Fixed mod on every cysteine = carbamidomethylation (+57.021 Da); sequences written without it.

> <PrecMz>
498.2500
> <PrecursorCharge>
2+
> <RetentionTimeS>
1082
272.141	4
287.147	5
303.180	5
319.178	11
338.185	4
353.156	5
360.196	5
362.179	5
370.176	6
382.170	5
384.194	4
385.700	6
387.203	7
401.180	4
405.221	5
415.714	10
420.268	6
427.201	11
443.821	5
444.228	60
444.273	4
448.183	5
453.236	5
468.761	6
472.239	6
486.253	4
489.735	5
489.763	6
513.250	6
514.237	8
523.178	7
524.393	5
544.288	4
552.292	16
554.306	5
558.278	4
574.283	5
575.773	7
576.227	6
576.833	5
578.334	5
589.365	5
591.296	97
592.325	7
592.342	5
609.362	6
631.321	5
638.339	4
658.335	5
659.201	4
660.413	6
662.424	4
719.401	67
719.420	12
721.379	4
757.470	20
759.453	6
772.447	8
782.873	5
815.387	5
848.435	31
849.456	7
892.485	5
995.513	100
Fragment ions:
| m/z | ion |
|---|---|
| 995.513 | p |
| 591.296 | y5 |
| 719.401 | y6 |
| 444.228 | y4 |
| 848.435 | y7 |
| 552.292 | b4 |
| 427.201 | y4-NH3 |
| 415.714 | y7-H2O++ |
| 387.203 | y3 |
| 370.176 | y3-NH3 |
| 360.196 | y6++ |
| 405.221 | b3 |
| 489.735 | p-NH3++ |
| 287.147 | y5-H2O++ |
| 272.141 | y2-H2O |
Peptide call: FEKFGPDR [high]
PTMs: none
Theoretical neutral mass: 994.4872 Da
Explained intensity: 60%
Bond coverage: 5 of 7
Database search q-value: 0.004
Neutral mass: 994.485 Da

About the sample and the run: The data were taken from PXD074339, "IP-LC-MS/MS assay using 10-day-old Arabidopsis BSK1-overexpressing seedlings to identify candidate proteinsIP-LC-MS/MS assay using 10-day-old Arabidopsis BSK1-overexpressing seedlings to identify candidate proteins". Taxon: Arabidopsis thaliana. Conditions of this sample: material: seedlings; time: 10 days; extract: anti-GFP immunoprecipitation. Proteolysis: trypsin. Acquisition details: instrument timsTOF Pro, fragmentation CID.